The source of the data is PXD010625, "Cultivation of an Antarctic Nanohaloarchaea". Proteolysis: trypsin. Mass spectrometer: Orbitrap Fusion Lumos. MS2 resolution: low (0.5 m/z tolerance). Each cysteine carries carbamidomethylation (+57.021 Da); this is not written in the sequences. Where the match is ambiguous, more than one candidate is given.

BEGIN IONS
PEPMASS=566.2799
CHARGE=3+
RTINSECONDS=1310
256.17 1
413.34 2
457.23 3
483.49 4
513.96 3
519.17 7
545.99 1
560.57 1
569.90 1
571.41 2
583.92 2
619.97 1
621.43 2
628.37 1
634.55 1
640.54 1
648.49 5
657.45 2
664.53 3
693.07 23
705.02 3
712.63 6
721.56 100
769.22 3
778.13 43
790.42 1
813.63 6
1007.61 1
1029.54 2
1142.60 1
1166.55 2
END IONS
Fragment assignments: 721.56 y13 2+ | 778.13 y14 2+ | 693.07 y12 2+ | 519.17 y14 3+ | 813.63 y15 2+ | 664.53 y11 2+ | 513.96 y8 2+ | 571.41 y9 2+ | 256.17 b3
Rank 1: AALGGGEDRIESQHEK
Assignment confidence: firm
Modified residues: none | Theoretical neutral mass: 1695.8176 Da | Share of listed intensity explained: 80% | Cleavages seen: 7 of 15 | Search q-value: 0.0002 | Observed mass: 1695.818 Da | Order not fixed by the main ion series: G6-E7, R9-K16